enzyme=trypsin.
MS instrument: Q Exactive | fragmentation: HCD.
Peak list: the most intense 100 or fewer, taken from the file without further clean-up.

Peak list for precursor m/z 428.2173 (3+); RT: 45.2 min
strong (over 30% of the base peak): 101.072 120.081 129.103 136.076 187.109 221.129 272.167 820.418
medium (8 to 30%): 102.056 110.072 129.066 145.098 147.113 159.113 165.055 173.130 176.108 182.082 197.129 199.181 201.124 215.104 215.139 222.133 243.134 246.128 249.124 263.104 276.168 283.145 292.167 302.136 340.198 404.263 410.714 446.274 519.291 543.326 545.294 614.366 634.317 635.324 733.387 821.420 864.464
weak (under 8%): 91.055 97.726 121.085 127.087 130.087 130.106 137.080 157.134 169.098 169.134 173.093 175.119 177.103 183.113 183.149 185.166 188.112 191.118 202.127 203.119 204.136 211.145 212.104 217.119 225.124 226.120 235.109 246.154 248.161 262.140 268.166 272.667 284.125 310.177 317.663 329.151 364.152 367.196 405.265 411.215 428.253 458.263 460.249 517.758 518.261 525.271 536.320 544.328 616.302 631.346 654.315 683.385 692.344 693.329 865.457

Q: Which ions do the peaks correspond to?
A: 221.129 a2, 120.081 imm(F), 129.103 y1-H2O, 820.418 y7, 634.317 y5, 404.263 y3, 410.714 y7++, 821.420 y7 M+1, 733.387 y6, 147.113 y1, 519.291 y4, 222.133 a2 M+1, 249.124 b2, 635.324 y5 M+1, 302.136 DVS internal, 517.758 y9++, 284.125 DVS-H2O internal, 364.152 b3, 411.215 y7++ M+1, 130.087 y1-NH3, 460.249 y8++, 121.085 imm(F) M+1, 518.261 y9++ M+1, 130.106 y1-H2O M+1, 367.196 y6++, 405.265 y3 M+1, 616.302 y5-H2O, 317.663 y5++

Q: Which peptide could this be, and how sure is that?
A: TFDVSVDDTRK
Probability: 99%